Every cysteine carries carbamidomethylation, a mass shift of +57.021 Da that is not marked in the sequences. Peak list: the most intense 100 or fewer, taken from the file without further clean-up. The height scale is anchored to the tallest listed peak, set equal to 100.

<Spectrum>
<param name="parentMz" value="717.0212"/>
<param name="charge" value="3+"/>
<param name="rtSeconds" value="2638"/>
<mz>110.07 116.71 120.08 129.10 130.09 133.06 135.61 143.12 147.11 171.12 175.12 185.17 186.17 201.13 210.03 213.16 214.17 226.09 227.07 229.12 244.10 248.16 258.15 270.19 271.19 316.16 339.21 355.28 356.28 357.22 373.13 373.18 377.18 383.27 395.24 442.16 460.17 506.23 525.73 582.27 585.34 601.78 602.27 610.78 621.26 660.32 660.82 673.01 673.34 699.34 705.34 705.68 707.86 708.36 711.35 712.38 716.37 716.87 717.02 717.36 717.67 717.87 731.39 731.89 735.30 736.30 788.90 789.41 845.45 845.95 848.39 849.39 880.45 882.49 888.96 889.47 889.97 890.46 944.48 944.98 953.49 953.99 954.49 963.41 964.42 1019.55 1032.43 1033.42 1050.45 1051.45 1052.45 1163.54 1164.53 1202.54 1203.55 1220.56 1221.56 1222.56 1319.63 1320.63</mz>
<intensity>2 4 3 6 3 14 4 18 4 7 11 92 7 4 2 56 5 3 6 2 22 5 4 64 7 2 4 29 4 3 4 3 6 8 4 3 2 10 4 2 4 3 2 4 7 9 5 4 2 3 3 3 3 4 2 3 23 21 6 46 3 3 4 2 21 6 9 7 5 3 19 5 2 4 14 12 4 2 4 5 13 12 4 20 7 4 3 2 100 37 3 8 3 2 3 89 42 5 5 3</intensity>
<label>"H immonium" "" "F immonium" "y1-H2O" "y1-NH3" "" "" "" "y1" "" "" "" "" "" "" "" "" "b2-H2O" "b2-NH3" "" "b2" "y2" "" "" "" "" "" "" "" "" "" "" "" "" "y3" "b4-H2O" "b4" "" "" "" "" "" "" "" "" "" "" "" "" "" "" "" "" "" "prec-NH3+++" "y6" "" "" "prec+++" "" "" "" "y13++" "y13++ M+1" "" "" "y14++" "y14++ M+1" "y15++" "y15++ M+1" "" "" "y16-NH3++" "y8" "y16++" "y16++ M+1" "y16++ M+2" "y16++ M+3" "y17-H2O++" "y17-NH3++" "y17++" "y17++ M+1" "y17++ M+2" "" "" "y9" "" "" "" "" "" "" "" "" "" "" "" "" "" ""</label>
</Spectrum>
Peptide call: DQESIDEANKHGISMVFTK [99%]
Modifications: none | Chemical formula: C91H145N25O33S | Mass error: +12.1 ppm | Intensity explained: 17% | Cleavages seen: 11 of 18 | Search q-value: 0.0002 | Precursor neutral mass: 2148.042 Da | Order taken from the database: D1-Q2, E7-K10, G12-I13, S14-V16

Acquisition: Sample details: material: bacterial cells; medium: meat simulation medium; time: exponential growth phase. The digest was prepared with trypsin. Spectra were recorded on Q Exactive HF-X using HCD fragmentation.